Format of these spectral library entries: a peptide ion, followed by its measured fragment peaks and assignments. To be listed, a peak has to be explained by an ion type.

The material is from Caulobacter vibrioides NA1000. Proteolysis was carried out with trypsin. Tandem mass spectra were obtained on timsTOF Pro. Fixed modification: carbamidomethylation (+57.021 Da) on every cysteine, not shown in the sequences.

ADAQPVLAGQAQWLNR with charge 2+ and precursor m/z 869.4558
1352.743 | 100.0 y12
972.505 | 47.9 y8
1043.539 | 38.4 y9
386.166 | 29.1 b4
695.372 | 24.5 b7
1156.623 | 23.6 y10
766.410 | 22.5 b8
582.289 | 20.1 b6
588.325 | 19.6 y4
787.423 | 13.9 y6
402.246 | 11.4 y3
915.477 | 10.9 y7
258.107 | 10.7 b3
716.383 | 10.3 y5
1022.526 | 6.6 b11
368.156 | 6.2 b4-H2O
289.160 | 6.1 y2
381.250 | 5.3 internal PVLA
358.172 | 5.2 a4
951.490 | 5.1 b10
823.433 | 4.4 b9
667.378 | 4.3 a7
483.225 | 4.2 b5
740.904 | 3.9 y13++
310.215 | 3.9 internal PVL
315.129 | 3.8 internal DAQ
748.403 | 3.5 b8-H2O
Match probability: 0.99

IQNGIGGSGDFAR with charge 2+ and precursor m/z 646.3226
766.349 | 100.0 y8
1050.498 | 62.4 y11
709.330 | 23.6 y7
936.455 | 22.2 y10
1161.540 | 16.4 y12-NH3
413.215 | 15.1 b4
1178.556 | 14.9 y12
879.438 | 14.8 y9
580.773 | 12.8 y12-H2O++
565.278 | 10.1 y5
498.304 | 8.2 a5
637.314 | 8.0 parent-H2O++
526.304 | 7.2 b5
748.328 | 6.3 y8-H2O
242.148 | 6.0 b2
396.189 | 5.9 b4-NH3
393.228 | 5.7 y3
285.156 | 5.4 internal NGI
509.271 | 5.2 b5-NH3
652.299 | 5.1 y6
395.204 | 5.0 b4-H2O
517.242 | 4.3 y11-NH3++
1032.488 | 3.7 y11-H2O
300.131 | 3.2 internal QNG
Match probability: 0.99

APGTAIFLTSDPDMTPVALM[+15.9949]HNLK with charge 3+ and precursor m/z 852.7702
2556.286 | 100.0 parent
1038.580 | 53.7 y9
771.439 | 38.3 b8
1139.636 | 37.5 y10
511.291 | 31.2 y4
2045.995 | 26.6 b20
658.338 | 25.3 y5
483.289 | 23.4 a6
471.264 | 22.4 y8++
893.422 | 21.8 y16++
493.274 | 21.3 b6-H2O
974.579 | 20.8 y9-CH4SO
842.451 | 19.5 y7
658.362 | 18.4 b7
511.285 | 16.8 b6
327.161 | 15.4 b4
1074.534 | 15.3 b11
771.417 | 15.0 y6
941.518 | 10.8 y8
Match probability: 0.98